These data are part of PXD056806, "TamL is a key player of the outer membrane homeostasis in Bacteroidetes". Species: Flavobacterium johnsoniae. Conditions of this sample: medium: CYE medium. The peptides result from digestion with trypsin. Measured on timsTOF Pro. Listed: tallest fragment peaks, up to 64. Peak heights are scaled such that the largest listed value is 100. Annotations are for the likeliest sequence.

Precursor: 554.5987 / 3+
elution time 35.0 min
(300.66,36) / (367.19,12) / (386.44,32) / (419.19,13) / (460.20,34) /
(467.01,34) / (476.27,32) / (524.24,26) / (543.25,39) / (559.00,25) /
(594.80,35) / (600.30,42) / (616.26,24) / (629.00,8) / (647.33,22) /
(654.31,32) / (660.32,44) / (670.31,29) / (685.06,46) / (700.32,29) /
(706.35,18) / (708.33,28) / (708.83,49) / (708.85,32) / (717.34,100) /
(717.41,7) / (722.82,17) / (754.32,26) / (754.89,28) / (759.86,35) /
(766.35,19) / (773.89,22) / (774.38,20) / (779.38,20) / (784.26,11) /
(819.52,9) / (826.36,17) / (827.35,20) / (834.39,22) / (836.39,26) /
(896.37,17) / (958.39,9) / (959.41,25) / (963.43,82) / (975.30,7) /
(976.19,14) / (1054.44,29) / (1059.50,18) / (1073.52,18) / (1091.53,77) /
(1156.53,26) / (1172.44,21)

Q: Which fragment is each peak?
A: 476.27: y4; 834.39: y7 +END; 963.43: y8 +E; 1091.53: y9 +K; 660.32: y11^2 +DL; 717.34: y12^2 +N; 773.89: y13^2 +L; 1073.52: y9-H2O; 708.33: y12-H2O^2; 708.83: y12-NH3^2

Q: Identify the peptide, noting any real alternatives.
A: DLNDLKEENDLSEK
Conf.: 0.99

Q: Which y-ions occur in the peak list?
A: y4, y7, y8, y9, y11, y12 and y13.

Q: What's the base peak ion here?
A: The signal at m/z 717.34 is annotated y12^2: the last 12 residues (NDLKEENDLSEK), charge 2+.